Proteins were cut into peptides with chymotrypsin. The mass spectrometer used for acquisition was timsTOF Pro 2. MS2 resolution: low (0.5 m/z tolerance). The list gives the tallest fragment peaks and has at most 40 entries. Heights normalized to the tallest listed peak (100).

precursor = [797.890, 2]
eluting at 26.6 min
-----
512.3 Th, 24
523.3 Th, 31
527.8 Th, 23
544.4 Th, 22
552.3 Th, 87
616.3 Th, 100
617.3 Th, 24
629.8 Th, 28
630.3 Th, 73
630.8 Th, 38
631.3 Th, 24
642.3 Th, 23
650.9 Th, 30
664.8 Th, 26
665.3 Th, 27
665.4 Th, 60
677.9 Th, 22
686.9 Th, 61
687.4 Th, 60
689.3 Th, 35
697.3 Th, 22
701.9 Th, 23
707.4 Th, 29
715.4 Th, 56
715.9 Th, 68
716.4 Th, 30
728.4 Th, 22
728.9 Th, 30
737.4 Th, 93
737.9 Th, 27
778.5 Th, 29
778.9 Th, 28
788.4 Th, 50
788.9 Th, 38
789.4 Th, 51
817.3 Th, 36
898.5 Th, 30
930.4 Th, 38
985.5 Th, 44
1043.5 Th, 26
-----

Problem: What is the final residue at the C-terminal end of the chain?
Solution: That is phenylalanine (F).

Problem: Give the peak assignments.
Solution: 552.3 -> y4, 664.8 -> b11++, 665.4 -> y5, 689.3 -> b6, 778.5 -> y6, 788.9 -> p-H2O++, 817.3 -> b7, 930.4 -> b8, 1043.5 -> b9

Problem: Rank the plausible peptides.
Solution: SEDTQQQIIRETF (confidence 99%)

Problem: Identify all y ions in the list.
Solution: y4, y5 and y6.